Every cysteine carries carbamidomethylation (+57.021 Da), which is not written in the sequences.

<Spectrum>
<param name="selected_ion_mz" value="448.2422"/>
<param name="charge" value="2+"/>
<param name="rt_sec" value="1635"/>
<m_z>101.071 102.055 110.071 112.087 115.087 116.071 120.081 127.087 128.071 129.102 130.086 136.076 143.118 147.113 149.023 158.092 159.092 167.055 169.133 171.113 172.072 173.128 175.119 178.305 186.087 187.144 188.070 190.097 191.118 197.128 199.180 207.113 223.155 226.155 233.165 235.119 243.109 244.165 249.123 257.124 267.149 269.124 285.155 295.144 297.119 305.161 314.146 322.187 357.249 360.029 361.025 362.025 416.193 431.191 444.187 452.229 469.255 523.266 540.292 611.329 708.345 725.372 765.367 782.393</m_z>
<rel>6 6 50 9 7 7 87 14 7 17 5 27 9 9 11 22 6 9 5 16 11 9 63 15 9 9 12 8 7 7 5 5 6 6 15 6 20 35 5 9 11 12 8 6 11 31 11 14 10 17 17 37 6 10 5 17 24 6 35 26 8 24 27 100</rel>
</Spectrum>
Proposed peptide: IGNAAFFR
P(correct): 0.99
Mods: none
Formula: C42H62N12O10
Monoisotopic mass: 894.4712 Da
Intensity explained: 57%
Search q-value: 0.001
Source protein: Tyrosinase copper-binding domain-containing protein (O3P69_015331, A0AAW0T4M2)
Organism: Scylla paramamosain
Peptide ends: one end was not made by the enzyme
Order not shown by the fragments: none
What each peak is:
175.119 y1 +R
322.187 y2 +F
469.255 y3 +F
540.292 y4 +A
611.329 y5 +A
725.372 y6 +N
782.393 y7 +G
171.113 b2 +IG
285.155 b3 +N
158.092 y1-17
305.161 y2-17
452.229 y3-17
523.266 y4-17
708.345 y6-17
765.367 y7-17
143.118 a2
172.072 internal GN
186.087 internal NA
243.109 internal GNA
257.124 internal NAA
267.149 internal FF-28
295.144 internal FF
314.146 internal GNAA
112.087 imm R-17
120.081 imm F

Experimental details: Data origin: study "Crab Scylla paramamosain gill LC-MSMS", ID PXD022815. The material is from Scylla paramamosain. Proteolytic enzyme: trypsin. Spectra were acquired by HCD fragmentation; the instrument was Orbitrap Fusion Lumos.